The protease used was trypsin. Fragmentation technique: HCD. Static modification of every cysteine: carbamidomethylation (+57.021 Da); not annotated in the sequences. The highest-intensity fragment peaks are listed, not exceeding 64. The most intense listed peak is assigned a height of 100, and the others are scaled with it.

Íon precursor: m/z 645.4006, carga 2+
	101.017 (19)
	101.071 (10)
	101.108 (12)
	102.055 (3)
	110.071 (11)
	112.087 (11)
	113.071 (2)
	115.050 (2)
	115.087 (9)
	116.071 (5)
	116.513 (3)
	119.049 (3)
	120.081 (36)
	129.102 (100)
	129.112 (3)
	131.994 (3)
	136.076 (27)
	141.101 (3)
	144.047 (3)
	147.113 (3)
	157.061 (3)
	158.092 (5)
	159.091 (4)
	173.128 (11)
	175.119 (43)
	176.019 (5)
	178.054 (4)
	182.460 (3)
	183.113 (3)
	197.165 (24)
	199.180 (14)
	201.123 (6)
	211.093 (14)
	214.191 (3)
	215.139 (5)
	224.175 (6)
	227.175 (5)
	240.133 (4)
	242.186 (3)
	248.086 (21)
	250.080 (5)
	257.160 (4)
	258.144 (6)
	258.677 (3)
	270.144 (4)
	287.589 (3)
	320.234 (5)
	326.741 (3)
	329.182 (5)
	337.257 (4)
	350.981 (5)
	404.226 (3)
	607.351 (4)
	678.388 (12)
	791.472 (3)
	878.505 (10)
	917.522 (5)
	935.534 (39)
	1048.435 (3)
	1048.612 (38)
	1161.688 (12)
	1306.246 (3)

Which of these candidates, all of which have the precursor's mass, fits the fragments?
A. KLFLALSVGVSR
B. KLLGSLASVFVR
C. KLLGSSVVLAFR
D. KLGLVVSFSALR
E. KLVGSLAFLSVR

KLLGSLASVFVR, option B. The counts of b and y ions that match are 4 for A, 9 for B, 7 for C, 5 for D and 4 for E.

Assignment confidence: 0.99
Assigned peaks: 101.108 is a1, 112.087 is imm R-17, 120.081 is imm F, 129.112 is imm R, 158.092 is y1-17, 175.119 is y1, 214.191 is a2, 224.175 is b2-18, 240.133 is internal LGS-18, 242.186 is b2, 257.160 is y2-17, 258.144 is internal LGS, 329.182 is internal GSLA, 337.257 is b3-18, 404.226 is y3-17, 607.351 is y5, 678.388 is y6, 791.472 is y7, 878.505 is y8, 917.522 is y9-18, 935.534 is y9, 1048.612 is y10, 1161.688 is y11